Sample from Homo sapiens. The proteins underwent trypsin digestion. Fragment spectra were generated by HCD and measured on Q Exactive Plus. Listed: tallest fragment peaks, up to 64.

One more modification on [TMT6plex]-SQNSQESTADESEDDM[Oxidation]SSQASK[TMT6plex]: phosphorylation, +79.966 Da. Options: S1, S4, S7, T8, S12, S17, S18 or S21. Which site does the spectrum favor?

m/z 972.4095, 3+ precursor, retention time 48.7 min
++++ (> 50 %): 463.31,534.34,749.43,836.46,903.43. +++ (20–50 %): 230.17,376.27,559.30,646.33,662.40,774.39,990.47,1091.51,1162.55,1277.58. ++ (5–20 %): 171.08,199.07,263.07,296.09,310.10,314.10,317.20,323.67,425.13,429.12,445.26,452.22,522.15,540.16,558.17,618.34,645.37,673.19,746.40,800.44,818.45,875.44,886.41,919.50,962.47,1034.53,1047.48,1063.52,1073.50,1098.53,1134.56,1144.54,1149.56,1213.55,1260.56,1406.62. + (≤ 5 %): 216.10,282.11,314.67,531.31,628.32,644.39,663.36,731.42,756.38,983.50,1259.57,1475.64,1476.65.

Assigned site S12: [TMT6plex]-SQNSQESTADES[Phospho]EDDM[Oxidation]SSQASK[TMT6plex]. Ion evidence (b8 at 1091.51, b9 at 1162.55 and b10 at 1277.58) fits S12, not T8. Ion(s) b7 at 990.47, b8 at 1091.51 and b10 at 1277.58: match for S12, no match for S7. When tested against y6 at 836.46, y8 at 1098.53 and y9 at 1213.55, the placement at S12 holds and the placement at S17 does not.

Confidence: secure
Annotated peaks: 376.27 is y1; 463.31 is y2; 534.34 is y3; 662.40 is y4; 749.43 is y5; 836.46 is y6; 983.50 is y7; 1098.53 is y8; 1213.55 is y9; 317.20 is b1; 445.26 is b2; 559.30 is b3; 646.33 is b4; 774.39 is b5; 903.43 is b6; 990.47 is b7; 1091.51 is b8; 1162.55 is b9; 1277.58 is b10; 1406.62 is b11; 644.39 is y4-H2O; 645.37 is y4-NH3; 731.42 is y5-H2O; 818.45 is y6-H2O; 919.50 is y7-CH4SO; 1034.53 is y8-CH4SO; 1149.56 is y9-CH4SO; 628.32 is b4-H2O; 756.38 is b5-H2O; 886.41 is b6-NH3; 1073.50 is b8-H2O; 1144.54 is b9-H2O; 1259.57 is b10-H2O; 1260.56 is b10-NH3; 1475.64 is b12-H3PO4; 531.31 is a3; 618.34 is a4; 746.40 is a5; 875.44 is a6; 962.47 is a7; 1063.52 is a8; 1134.56 is a9; 216.10 is int. SQ; 263.07 is int. DM[Oxidation]; 230.17 is cleaved tag; 1476.65 is b12-H3PO4 13C